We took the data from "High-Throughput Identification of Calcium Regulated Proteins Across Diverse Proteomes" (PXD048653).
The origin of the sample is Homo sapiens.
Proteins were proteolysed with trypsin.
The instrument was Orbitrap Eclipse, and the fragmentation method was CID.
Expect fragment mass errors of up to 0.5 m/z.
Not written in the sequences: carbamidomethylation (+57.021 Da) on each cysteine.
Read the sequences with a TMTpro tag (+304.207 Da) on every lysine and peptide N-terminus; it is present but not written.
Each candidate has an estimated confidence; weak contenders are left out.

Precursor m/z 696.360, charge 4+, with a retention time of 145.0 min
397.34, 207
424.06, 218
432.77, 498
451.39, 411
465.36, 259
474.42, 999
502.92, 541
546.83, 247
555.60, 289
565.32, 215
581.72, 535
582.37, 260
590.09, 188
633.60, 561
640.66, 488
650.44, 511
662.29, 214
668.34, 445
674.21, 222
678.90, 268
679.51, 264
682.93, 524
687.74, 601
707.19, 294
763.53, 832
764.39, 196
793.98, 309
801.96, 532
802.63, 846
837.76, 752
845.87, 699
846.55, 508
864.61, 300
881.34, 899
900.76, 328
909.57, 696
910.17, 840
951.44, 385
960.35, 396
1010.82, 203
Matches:
1. SEEITTGSAW[Trp->Kynurenin]FSFLESHNK (fairly high)
Modified residues: oxidation to kynurenine on W10
Calculated mass: 2781.4107 Da
Explained intensity: 44%
Cleavages seen: 12 of 18
Order not fixed by the main ion series: S1-E3, F13-H17
Explained peaks:
y1	451.39
y2	565.32
y7^2	590.09
y8^2	633.60
y9^2	707.19
y10^2	801.96
y11^2	837.76
y12^2	881.34
y13^2	909.57
y14^2	960.35
y14^3	640.66
y15^2	1010.82
y15^3	674.21
b3	650.44
b4	763.53
b5	864.61
b8^2	555.60
b4 M+1	764.39